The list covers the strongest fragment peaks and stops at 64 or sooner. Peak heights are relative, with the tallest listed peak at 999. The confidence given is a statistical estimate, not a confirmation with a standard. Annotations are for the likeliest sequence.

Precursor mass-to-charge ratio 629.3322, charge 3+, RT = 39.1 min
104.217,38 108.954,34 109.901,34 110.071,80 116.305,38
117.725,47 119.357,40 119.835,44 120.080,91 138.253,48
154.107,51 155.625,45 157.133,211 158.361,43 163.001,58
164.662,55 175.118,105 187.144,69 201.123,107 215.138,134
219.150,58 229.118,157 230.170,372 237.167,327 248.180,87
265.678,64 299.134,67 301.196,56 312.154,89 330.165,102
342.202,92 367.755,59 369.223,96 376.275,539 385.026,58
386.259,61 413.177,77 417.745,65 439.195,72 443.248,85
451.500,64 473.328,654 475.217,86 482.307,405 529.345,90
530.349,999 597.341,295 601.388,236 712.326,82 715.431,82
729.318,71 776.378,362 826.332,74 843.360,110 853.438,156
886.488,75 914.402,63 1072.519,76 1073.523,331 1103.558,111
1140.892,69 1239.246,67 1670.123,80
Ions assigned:
| m/z | ion |
|---|---|
| 376.275 | y1 |
| 473.328 | y2 |
| 237.167 | y2^2 |
| 530.349 | y3 |
| 265.678 | y3^2 |
| 601.388 | y4 |
| 301.196 | y4^2 |
| 715.431 | y5 |
| 886.488 | y7 |
| 229.118 | b2 |
| 342.202 | b3 |
| 443.248 | b4 |
| 201.123 | a2 |
| 187.144 | internal IT-CO |
| 215.138 | internal IT |
| 299.134 | internal PNS |
| 312.154 | internal DIT-H2O |
| 330.165 | internal DIT |
| 230.170 | intact tag |
Candidate: LDITPNSGTTGNNAGPK[TMT6plex]
Conf.: secure
Protein match: N-myc downstream-regulated gene 1 protein (NDRG1, A0ABI7WCY6)
Location: 411-427
Species: Felis catus

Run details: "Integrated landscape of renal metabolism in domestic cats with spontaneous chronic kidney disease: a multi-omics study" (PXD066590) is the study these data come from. Source species: Felis catus. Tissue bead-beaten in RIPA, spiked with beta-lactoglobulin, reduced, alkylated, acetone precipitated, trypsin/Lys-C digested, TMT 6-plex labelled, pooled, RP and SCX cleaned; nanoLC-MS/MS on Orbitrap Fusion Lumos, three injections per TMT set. The protease here was trypsin. Source instrument: Orbitrap Fusion Lumos.